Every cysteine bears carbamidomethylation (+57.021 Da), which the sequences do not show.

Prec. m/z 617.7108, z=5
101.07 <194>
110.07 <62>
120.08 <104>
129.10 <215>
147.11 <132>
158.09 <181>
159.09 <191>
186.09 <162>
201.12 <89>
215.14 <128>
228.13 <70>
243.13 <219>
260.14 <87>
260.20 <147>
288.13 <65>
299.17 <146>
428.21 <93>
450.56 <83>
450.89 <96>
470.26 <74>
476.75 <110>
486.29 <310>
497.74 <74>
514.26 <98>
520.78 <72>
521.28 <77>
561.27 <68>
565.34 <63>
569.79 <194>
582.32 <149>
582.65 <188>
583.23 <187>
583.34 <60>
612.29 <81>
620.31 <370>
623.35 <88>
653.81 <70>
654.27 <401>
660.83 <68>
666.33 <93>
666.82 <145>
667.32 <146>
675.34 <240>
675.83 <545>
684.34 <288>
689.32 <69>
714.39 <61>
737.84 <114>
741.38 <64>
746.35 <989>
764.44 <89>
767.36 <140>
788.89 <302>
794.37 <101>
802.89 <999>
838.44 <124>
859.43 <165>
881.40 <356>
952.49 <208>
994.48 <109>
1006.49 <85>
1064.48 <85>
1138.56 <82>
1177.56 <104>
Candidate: NALEPDHRVESEGGLIQTWNSQHPELK - 99%
PTMs: none
Monoisotopic mass: 3083.5061 Da
Precursor mass error: +3.7 ppm
Share of listed intensity explained: 65%
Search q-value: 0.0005
Neutral mass: 3083.518 Da
Order not shown by the fragments: N1-A2, P5-E12, S21-Q22, P24-E25
Identified fragments: {"b15 2+": 802.89, "b14 2+": 746.35, "y11-NH3 2+": 675.83, "y10 2+": 620.31, "y4": 486.29, "y11 2+": 684.34, "y11-H2O 2+": 675.34, "internal-LE": 243.13, "y1-H2O": 129.10, "y8": 952.49, "y9 2+": 569.79, "imm(Q)": 101.07, "imm(W)": 159.09, "a2": 158.09, "b16 2+": 859.43, "b2": 186.09, "y2": 260.20, "b3": 299.17, "y1": 147.11, "internal-LE-CO": 215.14, "y7": 838.44, "b14-NH3 2+": 737.84, "y8 2+": 476.75, "b15-NH3 2+": 794.37, "b4": 428.21, "y5": 623.35, "internal-TW-CO": 260.14, "y9": 1138.56, "internal-GGL": 228.13, "b12 2+": 689.32, "y9-NH3 2+": 561.27, "internal-TW": 288.13, "imm(H)": 110.07}

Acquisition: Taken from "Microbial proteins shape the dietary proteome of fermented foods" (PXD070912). Digested with trypsin. These are HCD spectra acquired on Orbitrap Exploris 480.